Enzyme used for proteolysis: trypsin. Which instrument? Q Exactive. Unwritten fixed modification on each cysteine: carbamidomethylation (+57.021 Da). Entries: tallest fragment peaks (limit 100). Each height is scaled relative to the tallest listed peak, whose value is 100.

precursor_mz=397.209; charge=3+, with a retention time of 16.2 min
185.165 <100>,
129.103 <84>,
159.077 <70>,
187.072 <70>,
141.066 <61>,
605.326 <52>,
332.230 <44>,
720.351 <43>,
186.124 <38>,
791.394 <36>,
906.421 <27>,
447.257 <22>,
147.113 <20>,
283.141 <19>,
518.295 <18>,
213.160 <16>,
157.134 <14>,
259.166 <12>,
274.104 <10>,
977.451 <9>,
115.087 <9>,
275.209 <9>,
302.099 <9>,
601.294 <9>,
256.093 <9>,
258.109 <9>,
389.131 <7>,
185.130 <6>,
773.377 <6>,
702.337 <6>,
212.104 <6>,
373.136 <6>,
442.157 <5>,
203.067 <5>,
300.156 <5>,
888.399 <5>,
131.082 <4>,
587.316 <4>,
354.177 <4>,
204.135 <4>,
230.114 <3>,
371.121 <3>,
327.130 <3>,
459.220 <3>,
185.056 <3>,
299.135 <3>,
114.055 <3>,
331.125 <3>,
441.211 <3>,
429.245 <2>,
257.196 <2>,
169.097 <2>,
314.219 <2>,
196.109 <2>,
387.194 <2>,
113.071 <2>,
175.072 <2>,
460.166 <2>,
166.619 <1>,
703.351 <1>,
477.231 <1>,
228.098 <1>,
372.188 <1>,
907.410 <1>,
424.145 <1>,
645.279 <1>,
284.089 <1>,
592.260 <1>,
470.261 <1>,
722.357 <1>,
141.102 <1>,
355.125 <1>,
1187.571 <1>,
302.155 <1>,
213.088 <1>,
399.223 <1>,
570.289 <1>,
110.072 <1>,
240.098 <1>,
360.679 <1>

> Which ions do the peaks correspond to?
m/z 147.113: y1 +K
m/z 275.209: y2 +K
m/z 332.230: y3 +G
m/z 166.619: y3^2
m/z 447.257: y4 +D
m/z 518.295: y5 +A
m/z 605.326: y6 +S
m/z 720.351: y7 +D
m/z 360.679: y7^2
m/z 791.394: y8 +A
m/z 906.421: y9 +D
m/z 977.451: y10 +A
m/z 213.160: b2 +VI
m/z 399.223: b4 +AD
m/z 470.261: b5 +A
m/z 129.103: y1-18
m/z 257.196: y2-18
m/z 314.219: y3-18
m/z 429.245: y4-18
m/z 587.316: y6-18
m/z 702.337: y7-18
m/z 773.377: y8-18
m/z 387.194: y8-18^2
m/z 888.399: y9-18
m/z 185.165: a2
m/z 131.082: internal SA-28
m/z 141.066: internal SA-18
m/z 157.134: internal IA-28
m/z 159.077: internal SA
m/z 175.072: internal DS-28
m/z 185.056: internal DS-18
m/z 185.130: internal IA
m/z 186.124: internal GK
m/z 187.072: internal AD
m/z 203.067: internal DS
m/z 256.093: internal ADS-18
m/z 258.109: internal ADA
m/z 274.104: internal ADS
m/z 300.156: internal IAD
m/z 302.099: internal DAD
m/z 331.125: internal SADG
m/z 372.188: internal ADGK
m/z 373.136: internal ADAD
m/z 389.131: internal DADS

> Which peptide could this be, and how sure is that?
* VIADADSADGKK (confident, 99%)

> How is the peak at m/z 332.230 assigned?
The peak at m/z 332.230 belongs to y3, i.e. the last 3 residues (GKK), charge 1+.